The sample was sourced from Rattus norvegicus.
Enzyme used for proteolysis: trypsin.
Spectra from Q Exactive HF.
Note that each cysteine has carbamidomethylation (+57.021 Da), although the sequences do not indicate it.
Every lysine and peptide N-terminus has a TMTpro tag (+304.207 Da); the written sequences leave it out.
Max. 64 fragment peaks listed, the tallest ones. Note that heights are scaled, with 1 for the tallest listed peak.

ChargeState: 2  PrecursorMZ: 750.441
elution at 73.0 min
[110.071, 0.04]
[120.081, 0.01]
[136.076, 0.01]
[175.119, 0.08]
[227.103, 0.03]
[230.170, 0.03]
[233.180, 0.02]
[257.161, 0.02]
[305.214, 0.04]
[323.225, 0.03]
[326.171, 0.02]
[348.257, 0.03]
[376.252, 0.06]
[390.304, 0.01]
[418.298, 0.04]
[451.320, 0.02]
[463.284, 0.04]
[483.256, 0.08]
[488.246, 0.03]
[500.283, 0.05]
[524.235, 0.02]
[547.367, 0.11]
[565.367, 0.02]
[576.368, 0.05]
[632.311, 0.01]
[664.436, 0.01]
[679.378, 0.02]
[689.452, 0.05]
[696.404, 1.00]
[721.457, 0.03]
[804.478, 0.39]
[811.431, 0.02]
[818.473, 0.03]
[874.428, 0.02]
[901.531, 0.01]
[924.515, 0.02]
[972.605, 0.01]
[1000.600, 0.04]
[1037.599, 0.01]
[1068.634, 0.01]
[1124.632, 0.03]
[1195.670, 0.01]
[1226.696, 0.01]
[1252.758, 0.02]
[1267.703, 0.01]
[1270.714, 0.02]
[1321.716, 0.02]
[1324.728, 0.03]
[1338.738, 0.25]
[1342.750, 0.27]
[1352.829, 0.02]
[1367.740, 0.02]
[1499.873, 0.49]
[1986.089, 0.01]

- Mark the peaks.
  y1	175.119
y4	500.283
y6	696.404
y7	811.431
y8	924.515
y9	1037.599
y10	1124.632
b1	376.252
b2	463.284
b3	576.368
b4	689.452
b5	804.478
b6	901.531
b7	1000.600
b9	1226.696
y2-NH3	257.161
y4-NH3	483.256
y6-NH3	679.378
a1	348.257
a7	972.605
prec	1499.873
int PE	227.103
int LDP	326.171
whole tag	305.214

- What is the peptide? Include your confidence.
  ASLLDPVPEVR - very strong

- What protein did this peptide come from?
  Stalled ribosome sensor GCN1 (Gcn1, F1LRI5), residues 1664 to 1674; number of other genes with the same peptide: 2.

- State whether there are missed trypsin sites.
  It has none.

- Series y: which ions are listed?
  y1, y4, y6, y7, y8, y9 and y10.

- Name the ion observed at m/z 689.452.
  That's b4 at m/z 689.452, in other words the first 4 residues (ASLL), charge 1+.